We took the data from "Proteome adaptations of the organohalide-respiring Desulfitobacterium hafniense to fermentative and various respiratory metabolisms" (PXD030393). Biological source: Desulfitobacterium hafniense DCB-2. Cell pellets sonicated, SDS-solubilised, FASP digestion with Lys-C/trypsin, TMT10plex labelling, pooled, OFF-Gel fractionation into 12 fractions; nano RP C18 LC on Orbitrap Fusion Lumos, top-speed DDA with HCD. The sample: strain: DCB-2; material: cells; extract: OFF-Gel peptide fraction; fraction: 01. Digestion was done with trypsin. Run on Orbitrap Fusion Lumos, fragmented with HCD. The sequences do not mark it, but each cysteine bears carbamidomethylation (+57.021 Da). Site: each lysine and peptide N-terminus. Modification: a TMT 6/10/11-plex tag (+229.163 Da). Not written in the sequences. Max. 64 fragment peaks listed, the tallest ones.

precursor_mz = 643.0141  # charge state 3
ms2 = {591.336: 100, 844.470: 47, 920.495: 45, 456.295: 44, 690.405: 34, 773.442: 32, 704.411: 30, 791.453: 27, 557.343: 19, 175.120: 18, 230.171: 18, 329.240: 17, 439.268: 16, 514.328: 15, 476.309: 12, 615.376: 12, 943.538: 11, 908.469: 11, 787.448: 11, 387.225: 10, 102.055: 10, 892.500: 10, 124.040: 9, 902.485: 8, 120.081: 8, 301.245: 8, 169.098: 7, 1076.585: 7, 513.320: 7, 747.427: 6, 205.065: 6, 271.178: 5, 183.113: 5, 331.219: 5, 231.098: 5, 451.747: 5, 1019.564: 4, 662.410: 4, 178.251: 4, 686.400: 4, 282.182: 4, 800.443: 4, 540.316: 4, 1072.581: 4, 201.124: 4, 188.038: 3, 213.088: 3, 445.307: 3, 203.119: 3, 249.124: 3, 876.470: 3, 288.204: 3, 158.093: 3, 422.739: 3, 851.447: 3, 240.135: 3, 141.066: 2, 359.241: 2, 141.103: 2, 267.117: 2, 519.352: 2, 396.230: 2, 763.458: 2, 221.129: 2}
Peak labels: 175.120 y1 +R; 288.204 y2 +L; 359.241 y3 +A; 456.295 y4 +P; 557.343 y5 +T; 704.411 y6 +F; 851.447 y7 +M(ox); 908.469 y8 +G; 329.240 b1 +V; 476.309 b2 +F; 591.336 b3 +D; 690.405 b4 +V; 791.453 b5 +T; 920.495 b6 +E; 1019.564 b7 +V; 1076.585 b8 +G; 158.093 y1-NH3; 271.178 y2-NH3; 439.268 y4-NH3; 540.316 y5-NH3; 686.400 y6-H2O; 787.448 y7-CH4SO; 844.470 y8-CH4SO; 943.538 y9-CH4SO; 1072.581 y10-CH4SO; 773.442 b5-H2O; 902.485 b6-H2O; 301.245 a1; 662.410 a4; 763.458 a5; 892.500 a6; 141.103 PA-CO internal; 169.098 PA internal; 183.113 VT-H2O internal; 201.124 VT internal; 205.065 GM(ox) internal; 213.088 TE-H2O internal; 221.129 FT-CO internal; 231.098 TE internal; 249.124 FT internal; 282.182 PAL internal; 102.055 imm E; 120.081 imm F; 230.171 tag ion
Hits:
1) VFDVTEVGM(ox)FTPALR (prob. 99%)
Elemental formula: C85[13C]4H140N19[15N]O25S
Precursor error: +4.2 ppm
Share of listed intensity explained: 86%
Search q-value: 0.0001
Taxon: Desulfitobacterium hafniense
Observed mass: 1926.020 Da
Order taken from the database: none